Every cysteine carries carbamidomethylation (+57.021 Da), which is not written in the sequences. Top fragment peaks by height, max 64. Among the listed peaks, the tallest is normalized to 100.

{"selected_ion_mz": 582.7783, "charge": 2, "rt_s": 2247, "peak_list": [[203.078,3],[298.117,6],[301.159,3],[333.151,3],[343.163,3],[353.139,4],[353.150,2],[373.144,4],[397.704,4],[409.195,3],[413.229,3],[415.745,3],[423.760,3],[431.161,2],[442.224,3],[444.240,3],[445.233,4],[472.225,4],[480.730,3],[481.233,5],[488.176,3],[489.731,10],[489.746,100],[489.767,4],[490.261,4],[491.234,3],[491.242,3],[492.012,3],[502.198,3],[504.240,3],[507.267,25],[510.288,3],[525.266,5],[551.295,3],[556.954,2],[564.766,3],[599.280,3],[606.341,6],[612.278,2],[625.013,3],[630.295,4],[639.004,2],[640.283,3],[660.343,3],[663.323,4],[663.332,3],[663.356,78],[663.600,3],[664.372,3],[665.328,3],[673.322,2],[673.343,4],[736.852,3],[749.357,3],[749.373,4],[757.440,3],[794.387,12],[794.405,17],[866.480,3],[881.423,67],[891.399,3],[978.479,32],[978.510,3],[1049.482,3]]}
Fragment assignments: 353.150 [b_4-H2O]; 397.704 [y_7++]; 472.225 [internal PSMGV]; 480.730 [y_9-H2O++]; 481.233 [y_9-NH3++]; 489.746 [y_9++]; 502.198 [b_5]; 507.267 [y_4]; 525.266 [y_10++]; 606.341 [y_5]; 640.283 [b_7-H2O]; 663.356 [y_6]; 794.405 [y_7]; 881.423 [y_8]; 978.479 [y_9]
Best candidate: DAPSMGVFANR
Confidence: very high
Next best: none in contention
Chemical formula: C49H77N15O16S | Calculated mass: 1163.5393 Da | Matched intensity: 68% | Cleavages seen: 7 of 10 | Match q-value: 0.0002 | Observed mass: 1163.542 Da | Stretches of unproven order: F8-R11

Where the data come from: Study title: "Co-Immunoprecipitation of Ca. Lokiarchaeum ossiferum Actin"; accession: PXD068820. Sample organism: Candidatus Lokiarchaeum ossiferum. The study asks which proteins interact with the archaeal actin homologue (Lokiactin) in the Asgard archaeon Candidatus Lokiarchaeum ossiferum, as part of work on actin-dependent protrusion dynamics and crawling motility. Formaldehyde-crosslinked enrichment cultures were lysed, and Lokiactin complexes were immunoprecipitated with an anti-Lokiactin antibody, with IgG beads as the negative control, in replicate pull-downs. The sample was digested using trypsin. Spectra were acquired on timsTOF HT.